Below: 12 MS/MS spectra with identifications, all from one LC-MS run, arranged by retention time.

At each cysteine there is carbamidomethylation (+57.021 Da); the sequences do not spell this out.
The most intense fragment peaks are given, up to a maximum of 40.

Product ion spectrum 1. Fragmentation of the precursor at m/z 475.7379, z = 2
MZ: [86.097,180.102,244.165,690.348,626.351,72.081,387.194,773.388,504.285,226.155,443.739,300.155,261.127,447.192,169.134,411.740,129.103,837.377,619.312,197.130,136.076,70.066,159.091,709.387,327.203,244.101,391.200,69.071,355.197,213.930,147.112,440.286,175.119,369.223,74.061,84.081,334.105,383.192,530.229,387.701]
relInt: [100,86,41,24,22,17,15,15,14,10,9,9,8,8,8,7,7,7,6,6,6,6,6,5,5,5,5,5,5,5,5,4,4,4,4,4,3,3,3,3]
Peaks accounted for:
y1: 147.112
y2: 244.165
y3: 391.200
y4: 504.285
y5: 619.312
y6: 690.348
y7: 837.377
b2: 261.127
b4: 447.192
y1-H2O: 129.103
y2-H2O: 226.155
y3-CH4SO: 327.203
y4-CH4SO: 440.286
y6-CH4SO: 626.351
y7-CH4SO: 773.388
b2-CH4SO: 197.130
b4-CH4SO: 383.192
parent-CH4SO²⁺: 443.739
ADL internal: 300.155
M(+15.99)AD internal: 334.105
imm(P): 70.066
imm(K-NH3): 84.081
imm(L/I): 86.097
Peptide: IM(+15.99)ADLM(+15.99)PK
How sure: very strong

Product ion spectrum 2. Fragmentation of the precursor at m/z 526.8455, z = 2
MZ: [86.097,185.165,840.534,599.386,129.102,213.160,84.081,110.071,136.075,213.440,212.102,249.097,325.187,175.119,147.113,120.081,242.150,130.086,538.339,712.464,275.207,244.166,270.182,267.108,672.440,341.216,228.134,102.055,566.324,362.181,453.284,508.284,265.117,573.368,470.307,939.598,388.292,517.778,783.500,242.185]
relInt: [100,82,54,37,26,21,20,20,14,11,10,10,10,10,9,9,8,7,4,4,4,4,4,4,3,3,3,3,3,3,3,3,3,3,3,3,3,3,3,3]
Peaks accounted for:
y1: 147.113
y2: 275.207
y3: 388.292
y5: 599.386
y6: 712.464
y7: 783.500
y8: 840.534
y9: 939.598
y9²⁺: 470.307
b2: 213.160
b3: 270.182
b4: 341.216
y1-H2O: 129.102
y1-NH3: 130.086
a2: 185.165
a3: 242.185
PN internal: 212.102
NI internal: 228.134
GAL internal: 242.150
LPN internal: 325.187
PNIK internal: 453.284
imm(K-NH3): 84.081
imm(L/I): 86.097
Peptide: LVGALPNIKK
How sure: very strong

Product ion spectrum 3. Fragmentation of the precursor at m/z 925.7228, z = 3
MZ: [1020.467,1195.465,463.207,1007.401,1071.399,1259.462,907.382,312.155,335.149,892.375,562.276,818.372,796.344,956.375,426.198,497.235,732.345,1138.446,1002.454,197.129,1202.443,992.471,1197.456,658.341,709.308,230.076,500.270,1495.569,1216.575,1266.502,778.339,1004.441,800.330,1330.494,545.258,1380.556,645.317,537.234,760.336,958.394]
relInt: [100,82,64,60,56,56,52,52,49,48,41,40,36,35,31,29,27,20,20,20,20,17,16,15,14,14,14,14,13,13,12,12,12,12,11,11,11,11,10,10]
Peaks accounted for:
y2: 335.149
y3: 463.207
y4: 562.276
y5: 709.308
y6: 796.344
y7: 956.375
y8: 1071.399
y9: 1202.443
y10: 1259.462
y11: 1330.494
b7: 778.339
b8: 907.382
b9: 1020.467
b11: 1216.575
y5-CH4SO: 645.317
y6-CH4SO: 732.345
y7-CH4SO: 892.375
y8-CH4SO: 1007.401
y9-CH4SO: 1138.446
y10-CH4SO: 1195.465
y11-CH4SO: 1266.502
y13-CH4SO: 1495.569
b7-H2O: 760.336
b9-H2O: 1002.454
a9: 992.471
PV internal: 197.129
DN internal: 230.076
PVD internal: 312.155
PVDN internal: 426.198
PVDNA internal: 497.235
KEEI internal: 500.270
Peptide: TTCGTKEEIPVDNAGMDCSM(+15.99)VQCR
How sure: very strong

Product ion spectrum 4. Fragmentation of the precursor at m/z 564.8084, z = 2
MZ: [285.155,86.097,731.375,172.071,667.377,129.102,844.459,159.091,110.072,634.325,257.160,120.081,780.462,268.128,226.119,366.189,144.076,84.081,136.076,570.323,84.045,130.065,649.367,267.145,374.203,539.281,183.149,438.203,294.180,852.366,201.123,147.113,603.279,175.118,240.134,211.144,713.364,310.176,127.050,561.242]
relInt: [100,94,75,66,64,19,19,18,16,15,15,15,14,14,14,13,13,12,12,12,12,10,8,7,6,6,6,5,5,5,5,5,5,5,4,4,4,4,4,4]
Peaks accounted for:
y1: 147.113
y4: 438.203
y6: 634.325
y7: 731.375
y7²⁺: 366.189
y8: 844.459
b2: 172.071
b3: 285.155
y1-H2O: 129.102
y4-CH4SO: 374.203
y6-CH4SO: 570.323
y7-CH4SO: 667.377
y7-H2O: 713.364
y8-CH4SO: 780.462
b3-H2O: 267.145
b3-NH3: 268.128
a2: 144.076
a3: 257.160
LP-CO internal: 183.149
LP internal: 211.144
PPV internal: 294.180
imm(K-NH3): 84.081
imm(L/I): 86.097
Peptide: NGILPPVM(+15.99)SGK
How sure: very strong

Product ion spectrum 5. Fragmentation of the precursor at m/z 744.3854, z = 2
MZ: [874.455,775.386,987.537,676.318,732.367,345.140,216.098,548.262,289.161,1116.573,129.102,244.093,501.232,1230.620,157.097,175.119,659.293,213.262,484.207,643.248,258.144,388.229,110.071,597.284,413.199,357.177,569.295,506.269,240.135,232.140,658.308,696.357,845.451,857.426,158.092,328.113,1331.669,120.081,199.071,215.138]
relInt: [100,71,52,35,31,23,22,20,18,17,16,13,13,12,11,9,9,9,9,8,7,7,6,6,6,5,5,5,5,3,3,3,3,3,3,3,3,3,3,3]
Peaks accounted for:
y1: 175.119
y2: 232.140
y3: 289.161
y4: 388.229
y5: 548.262
y6: 676.318
y7: 775.386
y8: 874.455
y9: 987.537
y10: 1116.573
y11: 1230.620
y12: 1331.669
b2: 157.097
b3: 258.144
b5: 501.232
y1-NH3: 158.092
y6-NH3: 659.293
y8-NH3: 857.426
b3-H2O: 240.135
b5-NH3: 484.207
b6-NH3: 597.284
b7-NH3: 696.357
a2: 129.102
TN internal: 216.098
NE internal: 244.093
TNE internal: 345.140
NEI internal: 357.177
Peptide: GVTNEIVVQCVGGR
How sure: very strong

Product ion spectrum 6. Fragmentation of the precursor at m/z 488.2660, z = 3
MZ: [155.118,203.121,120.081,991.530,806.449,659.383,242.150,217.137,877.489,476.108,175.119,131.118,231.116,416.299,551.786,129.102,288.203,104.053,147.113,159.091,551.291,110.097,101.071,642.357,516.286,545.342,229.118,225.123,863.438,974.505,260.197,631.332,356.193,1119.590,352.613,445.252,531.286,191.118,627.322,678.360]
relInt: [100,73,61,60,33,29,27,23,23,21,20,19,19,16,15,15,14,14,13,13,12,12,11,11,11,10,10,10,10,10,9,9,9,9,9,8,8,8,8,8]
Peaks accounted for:
y1: 147.113
y3: 416.299
y4: 545.342
y5: 659.383
y6: 806.449
y7: 877.489
y8: 991.530
y9: 1119.590
b2: 231.116
y1-H2O: 129.102
y5-NH3: 642.357
y8-NH3: 974.505
y9-H2O²⁺: 551.291
y9-NH3²⁺: 551.786
a2: 203.121
LQ internal: 242.150
LQN internal: 356.193
imm(Q): 101.071
imm(M): 104.053
imm(F): 120.081
Peptide: VMLQNAFNEIRK
How sure: very strong

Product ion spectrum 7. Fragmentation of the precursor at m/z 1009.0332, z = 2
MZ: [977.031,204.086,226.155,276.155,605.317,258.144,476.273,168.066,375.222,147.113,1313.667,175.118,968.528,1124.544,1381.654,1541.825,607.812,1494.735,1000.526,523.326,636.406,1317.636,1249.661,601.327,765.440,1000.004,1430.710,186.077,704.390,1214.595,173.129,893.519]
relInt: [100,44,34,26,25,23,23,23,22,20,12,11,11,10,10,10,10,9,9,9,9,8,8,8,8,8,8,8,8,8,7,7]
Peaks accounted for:
y1: 147.113
y2: 276.155
y3: 375.222
y4: 476.273
y5: 605.317
y6: 704.390
y10: 1124.544
y12: 1381.654
y13: 1494.735
b2: 226.155
b5: 523.326
b6: 636.406
b7: 765.440
b8: 893.519
b11: 1214.595
b11²⁺: 607.812
b12: 1313.667
y2-H2O: 258.144
parent-CH4SO²⁺: 977.031
parent-NH3²⁺: 1000.526
Peptide: KPSPILEQSSM(+15.99)VVETVEK
How sure: very strong

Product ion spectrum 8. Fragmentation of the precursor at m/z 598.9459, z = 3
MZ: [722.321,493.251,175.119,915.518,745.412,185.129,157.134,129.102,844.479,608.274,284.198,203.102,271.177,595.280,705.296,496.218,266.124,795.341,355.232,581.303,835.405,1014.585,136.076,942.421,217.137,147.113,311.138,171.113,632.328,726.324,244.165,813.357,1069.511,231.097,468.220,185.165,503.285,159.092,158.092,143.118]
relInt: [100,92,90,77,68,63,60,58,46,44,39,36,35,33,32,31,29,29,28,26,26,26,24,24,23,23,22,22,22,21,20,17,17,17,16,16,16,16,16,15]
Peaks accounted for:
y1: 175.119
y4: 493.251
y5: 608.274
y6: 722.321
y7: 835.405
y9: 1069.511
b2: 231.097
b5: 496.218
b6: 595.280
b7: 726.324
b8: 813.357
y1-NH3: 158.092
y6-NH3: 705.296
b8-H2O: 795.341
b9-H2O: 942.421
a2: 203.102
a5: 468.220
AGH internal: 266.124
Peptide: TEAGHVMSFLNDGNFR
How sure: very strong

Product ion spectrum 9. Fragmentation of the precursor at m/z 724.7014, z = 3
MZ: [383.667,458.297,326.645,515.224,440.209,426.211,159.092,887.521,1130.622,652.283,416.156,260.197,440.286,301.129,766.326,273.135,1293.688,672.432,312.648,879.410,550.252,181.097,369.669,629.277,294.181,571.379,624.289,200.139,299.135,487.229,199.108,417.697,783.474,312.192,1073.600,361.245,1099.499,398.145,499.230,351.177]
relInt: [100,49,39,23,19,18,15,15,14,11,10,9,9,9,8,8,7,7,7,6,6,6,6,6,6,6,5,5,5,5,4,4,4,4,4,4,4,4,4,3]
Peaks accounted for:
y2: 260.197
y3: 361.245
y4: 458.297
y5: 571.379
y6: 672.432
y8: 887.521
y9: 1073.600
y10: 1130.622
y11: 1293.688
b2: 301.129
b3: 416.156
b4: 515.224
b5: 652.283
b5²⁺: 326.645
b6: 766.326
b6²⁺: 383.667
b7: 879.410
b7²⁺: 440.209
b9: 1099.499
b9²⁺: 550.252
y4-H2O: 440.286
b3-H2O: 398.145
a2: 273.135
a4: 487.229
a5: 624.289
PT-H2O internal: 181.097
PT internal: 199.108
TLP-H2O internal: 294.181
TLP internal: 312.192
VHN internal: 351.177
imm(W): 159.092
Peptide: HYDVHNLYGWSQTLPTLK
How sure: very strong

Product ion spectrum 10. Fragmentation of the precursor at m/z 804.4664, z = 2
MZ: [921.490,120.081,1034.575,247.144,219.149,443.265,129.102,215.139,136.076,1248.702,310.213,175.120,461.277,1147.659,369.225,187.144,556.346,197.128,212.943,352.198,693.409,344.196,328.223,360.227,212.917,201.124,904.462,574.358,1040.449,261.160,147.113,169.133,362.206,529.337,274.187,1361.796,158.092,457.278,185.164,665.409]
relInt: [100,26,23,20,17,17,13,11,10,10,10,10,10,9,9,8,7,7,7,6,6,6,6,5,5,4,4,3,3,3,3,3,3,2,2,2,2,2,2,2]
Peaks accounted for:
y1: 175.120
y3: 369.225
y8: 921.490
y9: 1034.575
y10: 1147.659
y11: 1248.702
y12: 1361.796
b2: 247.144
b3: 360.227
b4: 461.277
b5: 574.358
y1-NH3: 158.092
y3-NH3: 352.198
y8-NH3: 904.462
b4-H2O: 443.265
b5-H2O: 556.346
a2: 219.149
PV-CO internal: 169.133
IT-CO internal: 187.144
PV internal: 197.128
IT internal: 215.139
LPV internal: 310.213
ITL internal: 328.223
imm(F): 120.081
Peptide: FVITLLPVNNQPPR
How sure: very strong

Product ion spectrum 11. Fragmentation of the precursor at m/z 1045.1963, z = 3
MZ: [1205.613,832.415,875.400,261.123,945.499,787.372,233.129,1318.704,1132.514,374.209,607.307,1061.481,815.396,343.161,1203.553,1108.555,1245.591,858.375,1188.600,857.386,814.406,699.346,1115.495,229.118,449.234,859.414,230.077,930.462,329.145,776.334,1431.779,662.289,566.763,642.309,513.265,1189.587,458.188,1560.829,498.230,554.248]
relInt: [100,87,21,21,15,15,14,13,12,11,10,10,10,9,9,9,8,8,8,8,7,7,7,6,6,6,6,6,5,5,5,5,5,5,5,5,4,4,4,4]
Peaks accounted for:
y4: 449.234
y6: 607.307
y8: 832.415
y9: 945.499
y10: 1108.555
y11: 1205.613
y12: 1318.704
y13: 1431.779
y14: 1560.829
b7: 662.289
b8: 776.334
b9: 875.400
b10: 1061.481
b11: 1132.514
b12: 1245.591
y8-H2O: 814.406
y8-NH3: 815.396
y11-NH3: 1188.600
b9-H2O: 857.386
b9-NH3: 858.375
b11-NH3: 1115.495
LD internal: 229.118
DN internal: 230.077
PY-CO internal: 233.129
PY internal: 261.123
DNV internal: 329.145
LDN internal: 343.161
LPY internal: 374.209
DNVE internal: 458.188
PQSAN internal: 498.230
Peptide: FSGGQGQNVWALDNVEILPYLPQSANTSK
How sure: very strong

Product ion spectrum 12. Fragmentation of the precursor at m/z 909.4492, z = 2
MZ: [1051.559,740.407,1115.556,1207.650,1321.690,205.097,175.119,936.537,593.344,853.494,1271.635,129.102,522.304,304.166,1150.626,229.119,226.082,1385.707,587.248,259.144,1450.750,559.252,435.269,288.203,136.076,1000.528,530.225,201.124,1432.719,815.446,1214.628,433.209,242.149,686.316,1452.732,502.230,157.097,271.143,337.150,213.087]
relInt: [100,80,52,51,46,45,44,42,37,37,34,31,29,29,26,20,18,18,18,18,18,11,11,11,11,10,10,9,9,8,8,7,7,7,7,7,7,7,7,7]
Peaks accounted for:
y1: 175.119
y2: 288.203
y3: 435.269
y4: 522.304
y5: 593.344
y6: 740.407
y7: 853.494
y8: 1000.528
y9: 1115.556
y10: 1214.628
y11: 1271.635
b2: 205.097
b3: 304.166
b4: 433.209
y8-CH4SO: 936.537
y9-CH4SO: 1051.559
y10-CH4SO: 1150.626
y11-CH4SO: 1207.650
y12-CH4SO: 1321.690
b5-NH3: 530.225
b6-NH3: 587.248
b7-NH3: 686.316
GV-CO internal: 129.102
GV internal: 157.097
VE-CO internal: 201.124
VE internal: 229.119
Peptide: FGVENGVDM(+15.99)IFASFIR
How sure: very strong

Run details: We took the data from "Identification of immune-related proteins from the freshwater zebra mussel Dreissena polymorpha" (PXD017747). This sample is of Dreissena polymorpha origin. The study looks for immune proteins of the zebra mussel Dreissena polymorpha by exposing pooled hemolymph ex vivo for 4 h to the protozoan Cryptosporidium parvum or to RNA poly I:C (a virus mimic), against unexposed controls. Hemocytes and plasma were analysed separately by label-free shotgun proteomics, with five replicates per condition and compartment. Proteins were digested with trypsin. Mass spectrometer used: Q Exactive HF.